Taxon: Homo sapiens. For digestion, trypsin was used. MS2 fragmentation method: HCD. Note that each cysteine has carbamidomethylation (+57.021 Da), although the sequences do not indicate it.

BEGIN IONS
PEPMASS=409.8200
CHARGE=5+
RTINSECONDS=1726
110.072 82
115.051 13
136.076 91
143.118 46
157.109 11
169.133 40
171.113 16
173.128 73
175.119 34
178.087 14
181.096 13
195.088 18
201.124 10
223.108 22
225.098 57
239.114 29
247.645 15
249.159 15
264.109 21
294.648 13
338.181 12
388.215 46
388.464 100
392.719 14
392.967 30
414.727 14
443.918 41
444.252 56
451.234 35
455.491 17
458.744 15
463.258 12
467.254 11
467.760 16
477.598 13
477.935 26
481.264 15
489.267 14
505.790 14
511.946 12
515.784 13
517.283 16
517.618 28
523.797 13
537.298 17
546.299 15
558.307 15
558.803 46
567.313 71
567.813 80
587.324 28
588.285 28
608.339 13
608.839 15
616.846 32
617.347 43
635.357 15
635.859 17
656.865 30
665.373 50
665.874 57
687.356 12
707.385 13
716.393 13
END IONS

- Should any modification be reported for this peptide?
  No, there is none to report.

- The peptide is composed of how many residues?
  Its length is 18 residues.

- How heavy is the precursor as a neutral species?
  That works out to 2044.064 Da: (m/z − 1.00728) × 5.

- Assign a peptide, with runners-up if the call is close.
  GGIYSHTPVSLGRPERYR
Estimated confidence: 0.99

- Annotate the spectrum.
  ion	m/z
y1+	175.12
y2+	338.18
y3++	247.65
y7++	467.25
y8++	523.80
y9++	567.31
y10++	616.85
y11++	665.37
y11+++	443.92
y12+++	477.60
b2+	115.05
y1-H2O+	157.11
y7-NH3++	458.74
y9-H2O++	558.31
y9-NH3++	558.80
y10-NH3++	608.34
y11-NH3++	656.87
y12-NH3++	707.39
imm H	110.07
imm Y	136.08
y11+++ iso1	444.25
y9++ iso1	567.81
y10-NH3++ iso1	608.84
y10++ iso1	617.35
y11++ iso1	665.87